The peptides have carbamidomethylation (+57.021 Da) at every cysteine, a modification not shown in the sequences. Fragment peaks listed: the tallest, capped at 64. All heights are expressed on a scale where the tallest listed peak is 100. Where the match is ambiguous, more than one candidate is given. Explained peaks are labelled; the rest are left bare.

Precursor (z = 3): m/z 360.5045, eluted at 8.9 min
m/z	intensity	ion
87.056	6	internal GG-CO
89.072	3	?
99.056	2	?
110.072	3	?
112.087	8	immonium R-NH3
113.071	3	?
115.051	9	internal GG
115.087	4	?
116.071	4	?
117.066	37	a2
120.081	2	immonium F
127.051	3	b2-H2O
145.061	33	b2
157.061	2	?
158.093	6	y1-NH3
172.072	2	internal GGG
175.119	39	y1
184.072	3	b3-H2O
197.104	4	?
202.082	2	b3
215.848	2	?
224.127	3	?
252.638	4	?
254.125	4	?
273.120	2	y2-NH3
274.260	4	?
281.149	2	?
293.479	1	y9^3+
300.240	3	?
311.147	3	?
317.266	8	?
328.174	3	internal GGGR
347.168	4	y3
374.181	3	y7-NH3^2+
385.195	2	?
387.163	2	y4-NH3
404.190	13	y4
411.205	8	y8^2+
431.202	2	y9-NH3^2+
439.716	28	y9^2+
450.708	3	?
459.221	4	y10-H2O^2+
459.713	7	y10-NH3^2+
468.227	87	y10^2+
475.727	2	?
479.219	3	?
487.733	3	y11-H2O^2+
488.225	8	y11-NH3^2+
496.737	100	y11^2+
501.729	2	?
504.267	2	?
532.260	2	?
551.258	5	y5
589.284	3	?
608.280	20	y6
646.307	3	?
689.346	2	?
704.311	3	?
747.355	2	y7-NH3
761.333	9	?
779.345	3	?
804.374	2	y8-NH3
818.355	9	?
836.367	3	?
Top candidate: SGGGGRGFGGDR
Confidence in the match: confident, 99%
Not ruled out: none close
Modifications: none
Monoisotopic mass: 1078.4904 Da
Matched intensity: 81%
From protein: Putative RNA-binding protein RbpB (rbpB, A0A0S4KUV4)
Observed mass: 1078.492 Da
Order not fixed by the main ion series: G5-R6, G10-D11

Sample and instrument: Sampled organism(s): Candidatus Nitrospira inopinata. The sample was digested using trypsin. Acquisition: HCD on Q Exactive HF.